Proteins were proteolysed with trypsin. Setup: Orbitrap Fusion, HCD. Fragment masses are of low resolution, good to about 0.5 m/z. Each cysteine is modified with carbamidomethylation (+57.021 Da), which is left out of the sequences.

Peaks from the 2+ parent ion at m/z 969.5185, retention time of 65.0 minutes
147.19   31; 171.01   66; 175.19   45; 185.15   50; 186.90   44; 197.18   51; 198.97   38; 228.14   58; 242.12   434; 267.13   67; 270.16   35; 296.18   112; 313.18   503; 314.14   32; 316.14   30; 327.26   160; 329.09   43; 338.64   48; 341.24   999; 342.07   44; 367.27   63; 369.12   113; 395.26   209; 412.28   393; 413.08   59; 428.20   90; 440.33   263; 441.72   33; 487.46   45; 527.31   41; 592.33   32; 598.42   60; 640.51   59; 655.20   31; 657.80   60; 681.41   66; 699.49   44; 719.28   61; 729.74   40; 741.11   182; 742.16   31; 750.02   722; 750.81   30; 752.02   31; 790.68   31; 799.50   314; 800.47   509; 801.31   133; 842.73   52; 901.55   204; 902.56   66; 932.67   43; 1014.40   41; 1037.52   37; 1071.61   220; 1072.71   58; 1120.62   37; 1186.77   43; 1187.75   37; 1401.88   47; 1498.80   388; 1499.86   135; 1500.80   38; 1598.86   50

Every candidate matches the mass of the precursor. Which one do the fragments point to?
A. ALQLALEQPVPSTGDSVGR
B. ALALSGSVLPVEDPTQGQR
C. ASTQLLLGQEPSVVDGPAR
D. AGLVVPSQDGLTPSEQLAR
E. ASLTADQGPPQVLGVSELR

Pick D, AGLVVPSQDGLTPSEQLAR. Series b and y, matched ions: 5 for A, 6 for B, 3 for C, 17 for D and 1 for E.

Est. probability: 0.99
What each peak is: 175.19 y1 | 228.14 y2-H2O | 242.12 b3 | 313.18 a4 | 341.24 b4 | 412.28 a5 | 440.33 b5 | 487.46 y4 | 598.42 y5-H2O | 657.80 y12++ | 741.11 y14-H2O++ | 750.02 y14++ | 799.50 y15++ | 800.47 y7 | 801.31 y7 isotope | 901.55 y8 | 902.56 y8 isotope | 1037.52 b11 | 1071.61 y10 | 1072.71 y10 isotope | 1120.62 b12-H2O | 1186.77 y11 | 1187.75 y11 isotope | 1401.88 y13 | 1498.80 y14 | 1499.86 y14 isotope